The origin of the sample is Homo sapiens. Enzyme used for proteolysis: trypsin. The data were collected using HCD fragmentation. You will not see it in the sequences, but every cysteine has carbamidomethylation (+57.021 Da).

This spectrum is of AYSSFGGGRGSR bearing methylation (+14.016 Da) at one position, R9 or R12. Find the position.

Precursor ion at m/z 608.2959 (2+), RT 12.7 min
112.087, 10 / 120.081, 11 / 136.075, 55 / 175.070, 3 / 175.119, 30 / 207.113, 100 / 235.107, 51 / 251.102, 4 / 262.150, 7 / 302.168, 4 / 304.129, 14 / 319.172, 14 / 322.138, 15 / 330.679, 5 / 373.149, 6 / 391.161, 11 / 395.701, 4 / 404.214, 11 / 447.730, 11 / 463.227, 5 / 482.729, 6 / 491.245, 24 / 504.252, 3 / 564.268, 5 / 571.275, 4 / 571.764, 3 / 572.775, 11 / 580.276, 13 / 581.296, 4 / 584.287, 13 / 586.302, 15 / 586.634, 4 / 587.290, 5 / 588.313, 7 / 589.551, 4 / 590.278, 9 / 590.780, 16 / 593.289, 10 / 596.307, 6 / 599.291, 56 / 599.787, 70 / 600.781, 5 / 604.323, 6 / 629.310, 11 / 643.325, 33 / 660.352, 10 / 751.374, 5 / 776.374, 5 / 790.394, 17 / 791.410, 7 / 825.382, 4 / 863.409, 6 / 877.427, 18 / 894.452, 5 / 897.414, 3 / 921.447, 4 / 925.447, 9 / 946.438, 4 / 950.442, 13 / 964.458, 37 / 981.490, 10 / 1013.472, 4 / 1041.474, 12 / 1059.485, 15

R9 fits y1 at 175.119, y3 at 319.172 and b11 at 1041.474; the alternative, R12, fails to. So it is R9: AYSSFGGGR[Methyl]GSR.

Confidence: almost certain, 99%
Peak labels:
* 175.12 = y1
* 262.15 = y2
* 319.17 = y3
* 302.17 = y6++
* 660.35 = y7
* 330.68 = y7++
* 404.21 = y8++
* 894.45 = y9
* 447.73 = y9++
* 981.49 = y10
* 491.25 = y10++
* 572.78 = y11++
* 235.11 = b2
* 322.14 = b3
* 897.41 = b9
* 1041.47 = b11
* 586.30 = y6-NH3
* 643.33 = y7-NH3
* 790.39 = y8-NH3
* 395.70 = y8-NH3++
* 877.43 = y9-NH3
* 964.46 = y10-NH3
* 482.73 = y10-NH3++
* 564.27 = y11-NH3++
* 304.13 = b3-H2O
* 391.16 = b4-H2O
* 207.11 = a2
* 1013.47 = a11
* 599.29 = prec-H2O++
* 599.79 = prec-NH3++
* 175.07 = internal SS
* 251.10 = internal YS
* 112.09 = immonium R-NH3
* 120.08 = immonium F
* 136.08 = immonium Y